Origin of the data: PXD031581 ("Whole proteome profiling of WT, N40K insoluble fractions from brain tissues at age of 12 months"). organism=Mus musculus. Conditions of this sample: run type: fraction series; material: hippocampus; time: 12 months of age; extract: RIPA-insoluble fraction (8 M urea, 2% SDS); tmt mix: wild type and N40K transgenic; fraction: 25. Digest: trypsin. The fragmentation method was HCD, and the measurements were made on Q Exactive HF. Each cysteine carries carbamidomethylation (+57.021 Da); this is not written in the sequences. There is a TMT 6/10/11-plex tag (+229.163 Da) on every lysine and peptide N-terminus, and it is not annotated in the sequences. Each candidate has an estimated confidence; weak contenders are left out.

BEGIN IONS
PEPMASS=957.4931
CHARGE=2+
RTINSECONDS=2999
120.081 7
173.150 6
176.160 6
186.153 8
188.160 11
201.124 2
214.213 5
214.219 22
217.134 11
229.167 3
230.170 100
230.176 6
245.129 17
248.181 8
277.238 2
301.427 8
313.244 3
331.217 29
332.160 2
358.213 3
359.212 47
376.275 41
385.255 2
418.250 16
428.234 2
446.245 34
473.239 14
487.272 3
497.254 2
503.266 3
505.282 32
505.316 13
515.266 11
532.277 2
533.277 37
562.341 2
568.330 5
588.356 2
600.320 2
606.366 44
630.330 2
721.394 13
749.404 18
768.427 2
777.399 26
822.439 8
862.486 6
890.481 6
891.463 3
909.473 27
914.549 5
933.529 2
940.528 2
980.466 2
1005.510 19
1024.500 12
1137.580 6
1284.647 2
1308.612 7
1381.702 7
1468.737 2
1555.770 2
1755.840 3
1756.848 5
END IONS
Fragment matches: 376.275 = y1, 505.316 = y2, 606.366 = y3, 721.394 = y4, 822.439 = y5, 909.473 = y6, 1024.500 = y7, 1137.580 = y8, 1284.647 = y9, 1381.702 = y10, 1468.737 = y11, 1555.770 = y12, 359.212 = b1, 446.245 = b2, 533.277 = b3, 630.330 = b4, 777.399 = b5, 890.481 = b6, 1005.510 = b7, 1308.612 = b10, 588.356 = y3-H2O, 891.463 = y6-H2O, 428.234 = b2-H2O, 515.266 = b3-H2O, 331.217 = a1, 418.250 = a2, 505.282 = a3, 749.404 = a5, 862.486 = a6, 217.134 = internal-PF-CO, 245.129 = internal-PF, 332.160 = internal-SPF, 358.213 = internal-PFI, 473.239 = internal-PFIN(+0.98), 120.081 = imm F, 230.170 = intact tag
Leading candidate: ESSPFIN(+0.98)STDTEK (secure)
PTMs: deamidation on N7
Error: +2.3 ppm
Matched intensity: 83%
Cleavages seen: 12 of 12
Protein's organism: Mus musculus